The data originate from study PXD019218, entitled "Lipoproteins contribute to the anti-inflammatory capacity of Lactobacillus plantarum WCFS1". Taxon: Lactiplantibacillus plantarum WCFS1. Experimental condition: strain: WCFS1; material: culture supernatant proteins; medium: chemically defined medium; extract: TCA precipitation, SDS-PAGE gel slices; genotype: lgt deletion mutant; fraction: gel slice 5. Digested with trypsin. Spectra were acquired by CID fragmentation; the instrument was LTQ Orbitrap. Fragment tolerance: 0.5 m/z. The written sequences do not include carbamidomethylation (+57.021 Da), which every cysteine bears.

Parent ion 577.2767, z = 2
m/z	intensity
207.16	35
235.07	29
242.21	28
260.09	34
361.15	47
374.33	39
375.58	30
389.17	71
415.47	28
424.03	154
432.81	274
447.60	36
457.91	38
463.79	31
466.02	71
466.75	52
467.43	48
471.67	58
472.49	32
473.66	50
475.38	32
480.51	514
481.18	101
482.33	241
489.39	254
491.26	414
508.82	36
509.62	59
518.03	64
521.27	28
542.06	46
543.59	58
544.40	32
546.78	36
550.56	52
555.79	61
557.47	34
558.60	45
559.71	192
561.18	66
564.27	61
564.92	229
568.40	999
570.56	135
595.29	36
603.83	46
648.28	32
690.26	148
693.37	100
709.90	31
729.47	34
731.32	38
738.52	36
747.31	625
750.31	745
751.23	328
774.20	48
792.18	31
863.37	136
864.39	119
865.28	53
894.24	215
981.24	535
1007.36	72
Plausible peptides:
1. TASFGNSDNIK, probability 0.99
Mods: none; Molecular formula: C48H76N14O19; Theoretical neutral mass: 1152.5411 Da; Precursor error: -2.0 ppm; Intensity explained: 44%; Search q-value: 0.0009; Taxon: Lactiplantibacillus plantarum; Precursor neutral mass: 1152.539 Da; Order not fixed by the main ion series: T1-A2, S3-F4, N6-S7, D8-N9
Annotation: 489.39 [y4], 690.26 [y6], 747.31 [y7], 981.24 [y9], 491.26 [y9++], 894.24 [b9], 1007.36 [b10], 482.33 [y9-H2O++], 389.17 [b4-H2O], 561.18 [b6-NH3], 648.28 [b7-NH3], 568.40 [precursor-H2O++]